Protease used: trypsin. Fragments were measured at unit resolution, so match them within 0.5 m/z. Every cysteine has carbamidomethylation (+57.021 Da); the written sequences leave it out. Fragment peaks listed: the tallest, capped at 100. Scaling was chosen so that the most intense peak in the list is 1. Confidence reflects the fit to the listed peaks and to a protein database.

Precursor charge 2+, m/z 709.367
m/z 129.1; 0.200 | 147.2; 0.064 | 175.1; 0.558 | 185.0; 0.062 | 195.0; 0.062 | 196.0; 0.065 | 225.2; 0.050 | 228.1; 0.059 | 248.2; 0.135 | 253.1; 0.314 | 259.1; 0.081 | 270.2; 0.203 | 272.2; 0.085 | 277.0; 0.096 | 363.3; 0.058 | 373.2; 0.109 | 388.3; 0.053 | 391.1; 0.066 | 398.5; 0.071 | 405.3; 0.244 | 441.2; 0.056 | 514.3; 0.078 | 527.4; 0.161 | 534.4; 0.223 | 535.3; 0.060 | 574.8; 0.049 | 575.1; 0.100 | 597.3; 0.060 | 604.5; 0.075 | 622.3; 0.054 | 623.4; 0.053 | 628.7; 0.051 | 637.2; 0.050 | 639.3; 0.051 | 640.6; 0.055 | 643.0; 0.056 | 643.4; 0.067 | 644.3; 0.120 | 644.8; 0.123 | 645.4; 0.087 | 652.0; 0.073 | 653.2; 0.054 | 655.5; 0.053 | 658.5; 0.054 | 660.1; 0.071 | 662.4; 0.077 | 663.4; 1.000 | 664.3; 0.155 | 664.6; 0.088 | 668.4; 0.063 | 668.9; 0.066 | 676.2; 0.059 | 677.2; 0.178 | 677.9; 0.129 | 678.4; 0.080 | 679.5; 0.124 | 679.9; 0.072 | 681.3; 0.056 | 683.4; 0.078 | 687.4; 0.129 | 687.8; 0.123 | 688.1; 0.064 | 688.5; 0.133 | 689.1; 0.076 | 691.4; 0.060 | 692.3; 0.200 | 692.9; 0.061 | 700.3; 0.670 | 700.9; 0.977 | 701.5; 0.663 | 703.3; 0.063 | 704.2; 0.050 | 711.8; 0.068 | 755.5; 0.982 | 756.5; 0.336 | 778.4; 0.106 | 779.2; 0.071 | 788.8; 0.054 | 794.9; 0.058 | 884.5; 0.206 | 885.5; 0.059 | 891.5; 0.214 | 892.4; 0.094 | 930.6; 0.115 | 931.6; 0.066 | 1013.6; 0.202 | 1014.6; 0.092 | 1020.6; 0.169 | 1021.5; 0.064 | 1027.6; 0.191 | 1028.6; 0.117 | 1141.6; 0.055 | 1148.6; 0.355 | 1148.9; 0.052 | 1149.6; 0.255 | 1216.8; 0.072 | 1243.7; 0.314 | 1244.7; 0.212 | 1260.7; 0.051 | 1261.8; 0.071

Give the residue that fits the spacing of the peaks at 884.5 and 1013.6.
The distance between the peaks is 129.1, which fits the residue mass of glutamate (E), 129.0.

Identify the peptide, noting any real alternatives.
IRKELDEETER
Assignment confidence: 99%
Other contenders: nothing close

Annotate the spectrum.
- y1, 175.1
- y3, 405.3
- y4, 534.4
- y5, 663.4
- y6, 778.4
- y7, 891.5
- y8, 1020.6
- y9, 1148.6
- y9(2+), 575.1
- b2, 270.2
- b4, 527.4
- b5, 640.6
- b6, 755.5
- b7, 884.5
- b8, 1013.6
- b10, 1243.7
- y3-NH3, 388.3
- precursor-H2O(2+), 700.3
- y4 13C, 535.3
- y5 13C, 664.3
- b6 13C, 756.5
- b7 13C, 885.5
- y7 13C, 892.4
- b8 13C, 1014.6
- y8 13C, 1021.5
- b10 13C, 1244.7

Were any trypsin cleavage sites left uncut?
The count is 2, after R2 and K3.

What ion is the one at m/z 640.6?
Peak m/z 640.6 -> b5: the first 5 residues (IRKEL), charge 1+.

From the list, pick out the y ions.
y1, y3, y4, y5, y6, y7, y8 and y9.